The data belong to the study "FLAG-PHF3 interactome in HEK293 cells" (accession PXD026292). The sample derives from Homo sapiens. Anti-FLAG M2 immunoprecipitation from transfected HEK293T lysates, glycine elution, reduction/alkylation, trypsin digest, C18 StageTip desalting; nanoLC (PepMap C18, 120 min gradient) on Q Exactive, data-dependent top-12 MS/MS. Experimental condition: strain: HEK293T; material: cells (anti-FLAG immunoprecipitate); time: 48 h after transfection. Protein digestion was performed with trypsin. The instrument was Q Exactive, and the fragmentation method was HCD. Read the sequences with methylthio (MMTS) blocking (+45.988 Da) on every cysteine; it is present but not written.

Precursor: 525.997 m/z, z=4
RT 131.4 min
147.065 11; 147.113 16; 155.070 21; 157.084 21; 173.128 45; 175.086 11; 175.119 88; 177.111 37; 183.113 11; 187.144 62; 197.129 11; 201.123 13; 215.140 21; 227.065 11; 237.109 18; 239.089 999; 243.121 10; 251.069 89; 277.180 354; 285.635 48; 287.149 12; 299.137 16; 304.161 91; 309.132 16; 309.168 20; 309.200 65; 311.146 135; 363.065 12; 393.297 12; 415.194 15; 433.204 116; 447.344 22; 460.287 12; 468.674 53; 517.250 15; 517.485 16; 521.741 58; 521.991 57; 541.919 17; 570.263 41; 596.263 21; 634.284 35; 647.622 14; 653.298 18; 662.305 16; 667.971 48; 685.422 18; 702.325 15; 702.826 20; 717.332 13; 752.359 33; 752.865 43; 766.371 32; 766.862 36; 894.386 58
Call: VTLENFYSNLIAQHEER, carrying a calcium ion in place of two protons (+37.947 Da) at an undetermined site
Assignment confidence: 40%
Peak assignments:
y3: 433.204
y2: 304.161
y1: 175.119
prec-NH3⁴⁺: 521.741
y14²⁺: 894.386
prec-NH3⁴⁺ isotope: 521.991
y4²⁺: 285.635
y16³⁺: 667.971
a2: 173.128
y4: 570.263
y15³⁺: 634.284
y3-H2O: 415.194
b2: 201.123
b2-H2O: 183.113